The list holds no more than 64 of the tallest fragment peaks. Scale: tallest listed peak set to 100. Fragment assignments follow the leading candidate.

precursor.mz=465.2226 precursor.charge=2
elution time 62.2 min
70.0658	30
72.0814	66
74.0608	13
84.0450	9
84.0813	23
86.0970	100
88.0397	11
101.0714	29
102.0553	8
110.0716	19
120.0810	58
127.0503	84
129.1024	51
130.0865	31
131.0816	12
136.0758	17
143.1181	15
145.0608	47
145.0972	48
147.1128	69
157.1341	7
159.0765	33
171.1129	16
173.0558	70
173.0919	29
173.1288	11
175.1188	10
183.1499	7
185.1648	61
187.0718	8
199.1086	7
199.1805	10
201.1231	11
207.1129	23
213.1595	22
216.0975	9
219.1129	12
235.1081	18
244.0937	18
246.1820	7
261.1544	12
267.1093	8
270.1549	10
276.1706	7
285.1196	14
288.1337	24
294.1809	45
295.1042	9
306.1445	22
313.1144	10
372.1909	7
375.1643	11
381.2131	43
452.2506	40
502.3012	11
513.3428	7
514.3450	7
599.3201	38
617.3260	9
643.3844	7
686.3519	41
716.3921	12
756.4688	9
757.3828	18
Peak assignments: 147.1128 [y1 +K], 294.1809 [y2 +F], 381.2131 [y3 +S], 452.2506 [y4 +A], 599.3201 [y5 +F], 686.3519 [y6 +S], 757.3828 [y7 +A], 173.0558 [b2 +GD], 244.0937 [b3 +A], 129.1024 [y1-H2O], 130.0865 [y1-NH3], 276.1706 [y2-H2O], 313.1144 [b4-H2O], 145.0608 [a2], 216.0975 [a3], 288.1337 [int ASF-H2O], 306.1445 [int ASF], 84.0813 [imm. K-NH3], 88.0397 [imm. D], 120.0810 [imm. F]
Sequence: GDASFASFK 0.99
Modified residues: none | Species: Caenorhabditis elegans

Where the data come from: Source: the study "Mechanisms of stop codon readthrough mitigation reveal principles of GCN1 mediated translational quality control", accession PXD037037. The study's record names Caenorhabditis elegans and Homo sapiens. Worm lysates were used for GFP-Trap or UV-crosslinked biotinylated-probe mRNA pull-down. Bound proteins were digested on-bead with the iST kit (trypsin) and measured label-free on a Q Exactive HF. Proteins were cut into peptides with trypsin. Spectra were recorded on Q Exactive HF using HCD fragmentation.